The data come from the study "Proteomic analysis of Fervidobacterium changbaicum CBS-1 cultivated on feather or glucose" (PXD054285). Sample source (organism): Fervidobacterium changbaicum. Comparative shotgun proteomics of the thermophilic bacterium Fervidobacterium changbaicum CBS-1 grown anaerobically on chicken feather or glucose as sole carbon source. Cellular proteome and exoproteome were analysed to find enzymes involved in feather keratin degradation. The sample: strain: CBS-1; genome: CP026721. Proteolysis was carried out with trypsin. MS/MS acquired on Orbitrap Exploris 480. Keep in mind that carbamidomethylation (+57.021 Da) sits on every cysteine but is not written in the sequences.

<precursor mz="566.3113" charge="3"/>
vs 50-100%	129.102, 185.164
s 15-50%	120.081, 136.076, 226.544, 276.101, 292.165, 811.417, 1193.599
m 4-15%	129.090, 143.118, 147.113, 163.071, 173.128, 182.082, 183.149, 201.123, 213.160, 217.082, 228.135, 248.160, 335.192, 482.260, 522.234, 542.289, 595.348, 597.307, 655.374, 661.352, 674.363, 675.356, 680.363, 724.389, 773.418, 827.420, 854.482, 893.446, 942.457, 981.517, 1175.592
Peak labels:
y1 +K 147.113
y2 +T 248.160
y3 +S 335.192
y4 +F 482.260
y5 +L 595.348
y6 +E 724.389
y7 +S 811.417
y9 +GL 981.517
y11 +PD 1193.599
y11^2 597.307
y12^2 +K 661.352
b2 +IV 213.160
b7 773.418
y1-H2O 129.102
y11-H2O 1175.592
a2 185.164
int LS-CO 173.128
int LS 201.123
int SE 217.082
int YK 292.165
immonium F 120.081
immonium Y 136.076
Proposed peptides:
1. IVYKPDGLSELFSTK, 0.99
Modified residues: none
Calculated mass: 1695.9083 Da
Mass error: +2.2 ppm
Share of listed intensity explained: 70%
Bonds covered: 12 of 14
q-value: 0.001
Source protein: histidine kinase (CBS1_05110, A0ABX5QST4)
Protein positions: 235-249
Precursor neutral mass: 1695.912 Da
Further peaks fit a co-eluting peptide: GEKVQLVDFGTFEVK/3 at m/z 565.97, with b5 542.289, b6 655.374, y6 680.363, y8 942.457